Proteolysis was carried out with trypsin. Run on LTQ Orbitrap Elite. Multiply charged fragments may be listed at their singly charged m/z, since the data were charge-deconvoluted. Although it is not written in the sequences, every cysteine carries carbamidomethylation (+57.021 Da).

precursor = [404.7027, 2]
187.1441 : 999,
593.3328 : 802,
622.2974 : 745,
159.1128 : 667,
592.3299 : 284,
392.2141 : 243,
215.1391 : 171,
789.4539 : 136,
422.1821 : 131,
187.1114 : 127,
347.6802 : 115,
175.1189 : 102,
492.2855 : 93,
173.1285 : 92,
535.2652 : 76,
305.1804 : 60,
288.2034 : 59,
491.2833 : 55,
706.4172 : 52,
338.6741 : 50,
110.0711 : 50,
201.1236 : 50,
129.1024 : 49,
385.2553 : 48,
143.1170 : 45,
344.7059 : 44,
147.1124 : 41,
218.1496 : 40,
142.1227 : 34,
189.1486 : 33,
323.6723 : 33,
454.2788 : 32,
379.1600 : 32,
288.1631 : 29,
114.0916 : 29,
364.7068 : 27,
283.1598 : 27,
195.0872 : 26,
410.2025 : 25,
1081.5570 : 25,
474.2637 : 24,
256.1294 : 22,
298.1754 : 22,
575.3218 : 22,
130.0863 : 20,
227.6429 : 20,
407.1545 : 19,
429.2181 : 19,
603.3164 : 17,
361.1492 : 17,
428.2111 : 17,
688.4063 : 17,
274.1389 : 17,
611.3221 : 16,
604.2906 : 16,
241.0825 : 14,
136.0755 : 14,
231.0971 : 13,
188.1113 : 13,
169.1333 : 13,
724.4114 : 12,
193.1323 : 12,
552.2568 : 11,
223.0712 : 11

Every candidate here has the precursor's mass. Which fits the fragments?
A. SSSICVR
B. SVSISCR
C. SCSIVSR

The answer is B.

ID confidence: almost certain, 98%
Peaks accounted for: {"159.1128": "a(2)", "175.1189": "y(1)", "256.1294": "b(3)-H2O", "274.1389": "b(3)", "422.1821": "y(3)", "535.2652": "y(4)", "604.2906": "y(5)-H2O", "622.2974": "y(5)"}